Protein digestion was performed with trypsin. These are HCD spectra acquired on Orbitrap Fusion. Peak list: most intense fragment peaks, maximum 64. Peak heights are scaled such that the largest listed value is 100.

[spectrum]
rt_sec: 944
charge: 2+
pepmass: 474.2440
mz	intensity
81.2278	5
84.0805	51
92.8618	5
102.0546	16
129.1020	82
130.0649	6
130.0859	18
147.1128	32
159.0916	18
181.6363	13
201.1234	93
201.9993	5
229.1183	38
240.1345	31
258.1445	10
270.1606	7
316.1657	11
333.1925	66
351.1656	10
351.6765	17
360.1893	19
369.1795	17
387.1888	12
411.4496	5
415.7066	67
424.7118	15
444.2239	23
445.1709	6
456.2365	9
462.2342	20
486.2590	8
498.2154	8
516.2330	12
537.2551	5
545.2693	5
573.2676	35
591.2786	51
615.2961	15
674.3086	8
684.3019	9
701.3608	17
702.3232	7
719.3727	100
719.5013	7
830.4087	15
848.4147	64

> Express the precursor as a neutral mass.
946.473 Da, i.e. (m/z − 1.00728) × 2.

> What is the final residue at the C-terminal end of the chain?
K, lysine.

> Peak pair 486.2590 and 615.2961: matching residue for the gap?
Taking the difference yields 129.0371, in agreement with glutamate (E), residue mass 129.0426.

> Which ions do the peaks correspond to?
719.3727 y5; 201.1234 a2; 129.1020 y1-H2O; 415.7066 y6-H2O²⁺; 333.1925 y2; 848.4147 y6; 84.0805 imm(K-NH3); 591.2786 y4; 229.1183 b2; 573.2676 y4-H2O; 147.1128 y1; 240.1345 int(EK-H2O); 444.2239 y3-H2O; 462.2342 y3; 360.1893 y5²⁺; 130.0859 y1-NH3; 159.0916 imm(W); 351.6765 y5-NH3²⁺; 701.3608 y5-H2O; 369.1795 int(EKE-H2O); 102.0546 imm(E); 830.4087 y6-H2O; 424.7118 y6²⁺; 615.2961 b5; 387.1888 int(EKE); 516.2330 int(EKEE); 316.1657 y2-NH3; 258.1445 int(EK); 486.2590 b4; 445.1709 int(EEW)

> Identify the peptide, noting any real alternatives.
VEKEEWK (prob. 99%)

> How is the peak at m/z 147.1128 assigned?
m/z 147.1128 is labelled y1, which refers to the last residue (K), charge 1+.

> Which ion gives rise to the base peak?
At m/z 719.3727 the ion is y5, which denotes the last 5 residues (KEEWK), charge 1+.